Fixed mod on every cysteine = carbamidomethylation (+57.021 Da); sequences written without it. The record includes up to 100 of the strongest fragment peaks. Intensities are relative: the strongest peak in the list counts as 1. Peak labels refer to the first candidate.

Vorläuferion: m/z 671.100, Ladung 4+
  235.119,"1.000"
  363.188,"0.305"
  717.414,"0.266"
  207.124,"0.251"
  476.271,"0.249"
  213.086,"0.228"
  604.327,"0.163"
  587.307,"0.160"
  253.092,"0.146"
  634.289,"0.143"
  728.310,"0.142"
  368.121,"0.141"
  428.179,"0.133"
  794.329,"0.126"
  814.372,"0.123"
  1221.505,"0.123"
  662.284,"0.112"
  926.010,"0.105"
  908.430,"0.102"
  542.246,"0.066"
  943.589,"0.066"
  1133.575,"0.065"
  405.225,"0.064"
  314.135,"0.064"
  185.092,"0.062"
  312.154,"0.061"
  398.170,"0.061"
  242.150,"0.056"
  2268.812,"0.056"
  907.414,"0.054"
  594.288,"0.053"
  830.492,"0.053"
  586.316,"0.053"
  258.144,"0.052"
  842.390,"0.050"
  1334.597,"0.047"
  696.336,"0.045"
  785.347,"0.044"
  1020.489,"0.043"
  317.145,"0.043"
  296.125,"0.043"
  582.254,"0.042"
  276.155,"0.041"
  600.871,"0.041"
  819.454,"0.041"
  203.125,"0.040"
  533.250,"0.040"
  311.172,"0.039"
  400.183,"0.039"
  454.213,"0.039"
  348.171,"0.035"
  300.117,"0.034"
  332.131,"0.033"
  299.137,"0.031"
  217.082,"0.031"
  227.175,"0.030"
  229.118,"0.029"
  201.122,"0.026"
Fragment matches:
y2-H2O+ 258.144
y2+ 276.155
internal PDT-H2O 296.125
internal PDS 300.117
internal PDT 314.135
y3+ 363.188
internal DHD 368.121
b4+ 405.225
internal PDSQ 428.179
y4+ 476.271
internal PDTID 542.246
y5-H2O+ 586.316
y5-NH3+ 587.307
y5+ 604.327
internal PHPDSQ 662.284
y6+ 717.414
b8-H2O+ 814.372
y14++ 819.454
y7+ 830.492
y8+ 943.589
Shortlist: {"AVPHPDSQPDTIDHDLLLLQLSEK": "very likely, 90%"}
Molecular formula: C118H189N31O40
Monoisotopic mass: 2680.3708 Da
Intensity explained: 38%
Backbone bonds with an ion: 9 of 23
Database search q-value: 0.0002
Observed mass: 2680.371 Da
Residues the ladder does not order: A1-H4, P5-D10, T11-L16, E23-K24

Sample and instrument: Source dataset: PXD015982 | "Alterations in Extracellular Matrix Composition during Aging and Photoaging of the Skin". The sample was obtained from Homo sapiens. Experimental condition: material: skin, hip; extract: cellular fraction (NaCl/CHAPS). The peptides result from digestion with trypsin. Instrument | LTQ Orbitrap Velos.